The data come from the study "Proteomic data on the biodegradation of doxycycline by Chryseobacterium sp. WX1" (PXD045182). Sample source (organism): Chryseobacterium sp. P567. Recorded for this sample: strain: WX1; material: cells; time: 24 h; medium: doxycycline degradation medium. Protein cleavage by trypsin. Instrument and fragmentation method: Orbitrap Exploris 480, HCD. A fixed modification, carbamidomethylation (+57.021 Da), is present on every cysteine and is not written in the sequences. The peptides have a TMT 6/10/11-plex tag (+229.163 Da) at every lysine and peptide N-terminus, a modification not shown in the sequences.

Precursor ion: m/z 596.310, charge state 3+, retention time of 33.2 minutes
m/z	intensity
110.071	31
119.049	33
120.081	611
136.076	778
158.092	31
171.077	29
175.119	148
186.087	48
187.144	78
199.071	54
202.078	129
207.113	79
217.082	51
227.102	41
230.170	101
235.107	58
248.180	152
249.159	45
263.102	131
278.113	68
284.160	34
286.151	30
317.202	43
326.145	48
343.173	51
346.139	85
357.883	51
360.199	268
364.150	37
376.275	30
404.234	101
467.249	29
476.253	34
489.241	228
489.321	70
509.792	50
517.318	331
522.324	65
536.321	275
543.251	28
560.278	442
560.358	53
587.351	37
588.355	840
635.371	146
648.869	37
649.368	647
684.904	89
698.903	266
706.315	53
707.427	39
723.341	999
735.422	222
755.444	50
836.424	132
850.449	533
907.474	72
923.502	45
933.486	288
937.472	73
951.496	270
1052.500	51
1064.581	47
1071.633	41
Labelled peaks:
175.119 → y1 +R
360.199 → y3 +GQ
489.241 → y4 +E
560.278 → y5 +A
723.341 → y6 +Y
836.424 → y7 +I
937.472 → y8 +T
1052.500 → y9 +D
317.202 → b1 +S
404.234 → b2 +S
517.318 → b3 +L
588.355 → b4 +A
735.422 → b5 +F
850.449 → b6 +D
951.496 → b7 +T
1064.581 → b8 +I
158.092 → y1-NH3
286.151 → y2-NH3
343.173 → y3-NH3
543.251 → y5-NH3
706.315 → y6-NH3
933.486 → b7-H2O
489.321 → a3
560.358 → a4
707.427 → a5
923.502 → a7
186.087 → internal-GQ
199.071 → internal-DT-H2O
207.113 → internal-YA-CO
217.082 → internal-DT
235.107 → internal-YA
263.102 → internal-FD
346.139 → internal-FDT-H2O
364.150 → internal-FDT
120.081 → immonium F
136.076 → immonium Y
230.170 → intact tag
Candidate: SSLAFDTIYAEGQR
Match probability: 0.99
Modified residues: only the fixed ones
Formula: C76[13C]4H124N19[15N]O26
Intensity explained: 74%
Bonds covered: 12 of 13
Order not shown by the fragments: G12-Q13